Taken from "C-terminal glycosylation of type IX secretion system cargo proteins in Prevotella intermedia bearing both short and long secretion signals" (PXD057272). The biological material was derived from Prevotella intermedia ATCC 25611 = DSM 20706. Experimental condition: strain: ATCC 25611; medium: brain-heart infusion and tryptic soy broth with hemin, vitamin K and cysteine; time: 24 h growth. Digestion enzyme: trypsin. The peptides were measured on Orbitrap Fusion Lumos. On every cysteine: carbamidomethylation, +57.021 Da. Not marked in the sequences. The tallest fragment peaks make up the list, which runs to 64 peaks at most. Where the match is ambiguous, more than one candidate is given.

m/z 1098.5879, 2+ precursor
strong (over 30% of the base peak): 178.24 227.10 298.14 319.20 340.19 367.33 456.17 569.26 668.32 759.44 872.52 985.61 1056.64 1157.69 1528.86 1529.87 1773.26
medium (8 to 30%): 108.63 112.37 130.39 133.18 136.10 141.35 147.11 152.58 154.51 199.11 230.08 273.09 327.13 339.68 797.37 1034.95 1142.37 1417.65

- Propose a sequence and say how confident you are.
  DNPELVEEITALIQQAITAK
Assignment confidence: high
Competing matches: none

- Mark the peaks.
  456.17	b4
340.19	PEL internal
227.10	PE internal
872.52	y8
569.26	b5
668.32	b6
319.20	y3
1056.64	y10
1157.69	y11
1529.87	y14 isotope
759.44	y7
1528.86	y14
985.61	y9
327.13	b3
199.11	PE-CO internal
797.37	b7
230.08	b2
147.11	y1

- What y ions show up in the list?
  y1, y3, y7, y8, y9, y10, y11 and y14.

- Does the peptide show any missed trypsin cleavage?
  Zero.

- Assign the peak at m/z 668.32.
  The annotation at m/z 668.32 is b6, which stands for the first 6 residues (DNPELV), charge 1+.